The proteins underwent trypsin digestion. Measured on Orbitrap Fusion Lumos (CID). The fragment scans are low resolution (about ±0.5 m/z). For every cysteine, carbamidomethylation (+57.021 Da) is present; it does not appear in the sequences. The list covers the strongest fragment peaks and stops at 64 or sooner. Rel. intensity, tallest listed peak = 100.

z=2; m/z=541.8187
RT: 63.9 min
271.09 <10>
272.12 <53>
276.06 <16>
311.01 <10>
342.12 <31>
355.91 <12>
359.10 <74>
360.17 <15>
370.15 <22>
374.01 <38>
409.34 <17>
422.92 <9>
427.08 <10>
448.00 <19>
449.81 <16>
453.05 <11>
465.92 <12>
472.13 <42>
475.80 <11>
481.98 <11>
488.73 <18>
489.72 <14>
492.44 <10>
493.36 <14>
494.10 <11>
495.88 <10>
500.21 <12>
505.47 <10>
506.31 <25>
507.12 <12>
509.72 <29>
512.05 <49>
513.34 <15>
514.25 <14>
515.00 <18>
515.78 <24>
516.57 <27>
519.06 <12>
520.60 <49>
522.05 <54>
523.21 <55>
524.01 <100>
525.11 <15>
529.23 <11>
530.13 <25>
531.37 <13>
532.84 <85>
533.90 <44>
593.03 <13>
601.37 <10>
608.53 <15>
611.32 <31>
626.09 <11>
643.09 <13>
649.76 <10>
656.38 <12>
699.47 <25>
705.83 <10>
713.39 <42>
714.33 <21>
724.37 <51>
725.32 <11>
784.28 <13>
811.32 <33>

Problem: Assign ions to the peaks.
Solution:
- 272.12: y_2
- 359.10: y_3
- 472.13: y_4
- 656.38: y_6
- 713.39: y_7
- 370.15: b_5
- 427.08: b_6
- 611.32: b_8
- 724.37: b_9
- 811.32: b_10
- 271.09: a_4
- 342.12: a_5 or y_3-17
- 532.84: prec-18^2
- 360.17: y_3 iso1
- 714.33: y_7 iso1
- 725.32: b_9 iso1

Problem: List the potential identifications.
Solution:
- GLGAAGLALSPR: very high, 99%

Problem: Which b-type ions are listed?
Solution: b5, b6, b8, b9 and b10.

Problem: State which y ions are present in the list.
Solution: y2, y3, y4, y6 and y7.